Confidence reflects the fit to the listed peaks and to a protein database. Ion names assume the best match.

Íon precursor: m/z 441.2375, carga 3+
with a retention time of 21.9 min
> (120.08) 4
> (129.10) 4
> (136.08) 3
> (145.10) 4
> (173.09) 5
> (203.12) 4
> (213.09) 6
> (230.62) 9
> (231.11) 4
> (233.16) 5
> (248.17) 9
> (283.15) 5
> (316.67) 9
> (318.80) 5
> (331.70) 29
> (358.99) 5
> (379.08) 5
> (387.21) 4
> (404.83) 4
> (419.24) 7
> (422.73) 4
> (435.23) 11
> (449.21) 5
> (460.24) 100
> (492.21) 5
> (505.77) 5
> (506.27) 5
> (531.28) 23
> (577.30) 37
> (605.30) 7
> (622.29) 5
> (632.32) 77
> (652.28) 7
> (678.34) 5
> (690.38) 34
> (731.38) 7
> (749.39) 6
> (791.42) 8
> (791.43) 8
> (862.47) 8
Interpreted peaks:
* 136.08 = immonium Y
* 173.09 = y3-H2O++
* 213.09 = int(PD)
* 230.62 = y4++
* 316.67 = y6++
* 387.21 = b7-H2O++
* 422.73 = b8-H2O++
* 435.23 = precursor-H2O+++
* 449.21 = int(DYGI)
* 460.24 = y4
* 531.28 = y5
* 577.30 = b5
* 632.32 = y6
* 690.38 = b6
* 791.43 = b7
* 862.47 = b8
Peptide: IKDYGITAPDTK (high)
PTMs: none
Chemical formula: C59H96N14O20
Precursor mass error: -1.4 ppm
Cleavages seen: 4 of 11
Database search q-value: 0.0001
Residues whose order the peaks leave open: I1-G5, P9-K12

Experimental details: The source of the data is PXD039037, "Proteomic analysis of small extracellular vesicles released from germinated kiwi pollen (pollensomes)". The biological source of the sample is Actinidia chinensis. Extracellular vesicles (pollensomes) were isolated from the medium of kiwi pollen germinated in vitro and profiled by proteomics. The aim was to characterise the vesicle proteome and its markers such as ALIX homolog. Conditions of this sample: material: extracellular vesicles from pollen; treatment: germinated pollen; medium: germination medium (10% sucrose, boric acid, calcium nitrate). The digest was prepared with trypsin. Measurements were performed with TripleTOF 6600 as the instrument.